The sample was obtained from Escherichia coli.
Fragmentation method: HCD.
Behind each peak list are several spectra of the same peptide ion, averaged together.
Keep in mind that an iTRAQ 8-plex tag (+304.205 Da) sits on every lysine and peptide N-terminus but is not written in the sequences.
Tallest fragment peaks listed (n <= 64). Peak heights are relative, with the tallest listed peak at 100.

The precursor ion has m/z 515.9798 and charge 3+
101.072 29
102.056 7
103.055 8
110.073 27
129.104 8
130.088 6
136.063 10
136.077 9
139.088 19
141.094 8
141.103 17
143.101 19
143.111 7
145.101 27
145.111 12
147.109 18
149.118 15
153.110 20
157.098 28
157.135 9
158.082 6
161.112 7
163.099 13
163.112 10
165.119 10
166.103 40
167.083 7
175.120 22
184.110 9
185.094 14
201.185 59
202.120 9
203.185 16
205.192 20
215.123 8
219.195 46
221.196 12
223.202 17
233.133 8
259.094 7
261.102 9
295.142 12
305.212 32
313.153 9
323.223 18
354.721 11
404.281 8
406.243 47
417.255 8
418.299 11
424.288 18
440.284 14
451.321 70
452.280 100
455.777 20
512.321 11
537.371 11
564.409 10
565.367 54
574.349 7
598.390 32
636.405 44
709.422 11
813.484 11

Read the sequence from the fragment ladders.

The precursor sits at m/z 515.9798 with charge 3+, so the neutral mass is 1544.918 Da.

With water plus a proton (19.018) as the starting point, the y ladder from the C-terminus reads:
y1 451.321: +432.303 = K(+304.21)
y2 598.390: +147.069 = F
y4 813.484: +215.094 = perhaps N + T, or Q + S (order unknown)
Last y ion to MH+: 732.44 = an unread stretch

Reading from the N-terminal end, the b series starts at a proton (1.007):
b1 452.280: +451.273 = F with the terminal +304.21
b2 565.367: +113.087 = L/I
b3 636.405: +71.038 = A

From b 636.405, y 813.484 and the neutral mass: 97.04 = P

Together the steps give FLAP<215.094>FK, with each open stretch written as its mass. L = Leu or Ile.

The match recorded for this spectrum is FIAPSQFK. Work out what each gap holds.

SQ accounts for the 215.094 gap (calc. 215.091).
Total: 1544.918 Da calculated, 1544.918 Da from the precursor.

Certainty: 0.99
Interpreted peaks:
- y1, 451.321
- y2, 598.390
- y4, 813.484
- y5^2, 455.777
- b1, 452.280
- b2, 565.367
- b3, 636.405
- y3-NH3, 709.422
- a1, 424.288
- a2, 537.371
- internal-PSQ-H2O, 295.142
- internal-PSQ, 313.153
- immonium Q, 101.072
- whole tag, 305.212